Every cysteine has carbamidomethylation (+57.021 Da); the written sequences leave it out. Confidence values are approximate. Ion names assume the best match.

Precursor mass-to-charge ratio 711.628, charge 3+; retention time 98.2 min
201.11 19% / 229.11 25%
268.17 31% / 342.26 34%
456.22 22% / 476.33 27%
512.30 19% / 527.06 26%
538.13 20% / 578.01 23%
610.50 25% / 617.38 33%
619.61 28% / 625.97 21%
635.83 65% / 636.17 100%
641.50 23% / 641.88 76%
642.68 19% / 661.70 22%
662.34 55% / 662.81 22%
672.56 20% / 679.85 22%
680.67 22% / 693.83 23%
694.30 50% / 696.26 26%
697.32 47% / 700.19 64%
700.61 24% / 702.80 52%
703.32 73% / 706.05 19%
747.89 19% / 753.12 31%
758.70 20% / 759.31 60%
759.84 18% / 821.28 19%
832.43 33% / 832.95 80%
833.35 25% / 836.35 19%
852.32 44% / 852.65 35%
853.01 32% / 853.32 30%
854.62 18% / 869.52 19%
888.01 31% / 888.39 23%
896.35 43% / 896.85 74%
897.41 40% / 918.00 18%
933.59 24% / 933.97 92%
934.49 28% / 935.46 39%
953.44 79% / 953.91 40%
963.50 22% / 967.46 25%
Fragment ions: 641.88 [y11(2+)], 896.85 [y15(2+)], 635.83 [y16(3+)], 342.26 [b3], 617.38 [b5], 832.43 [y14(2+)], 527.06 [y9(2+)], 229.11 [b2], 758.70 [y13(2+)], 201.11 [a2]
Rank 1: DILQM(ox)SFDDGSHMACSFR, highly likely
Modified residues: oxidation on M5; Chemical formula: C88H133N25O31S3; Monoisotopic mass: 2131.8761 Da; Share of listed intensity explained: 18%; Backbone bonds with an ion: 6 of 17; Protein's organism: Prymnesium parvum; Residues whose order the peaks leave open: D1-I2, S6-F7, G10-R18

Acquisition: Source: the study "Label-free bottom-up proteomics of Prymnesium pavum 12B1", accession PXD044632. Sample: Prymnesium parvum. Recorded for this sample: strain: 12B1; material: lyophilized cell pellet; extract: tryptic peptides (urea/SDS lysate). Protein cleavage by trypsin. Measured on Orbitrap Fusion (CID). Fragment tolerance: 0.5 m/z.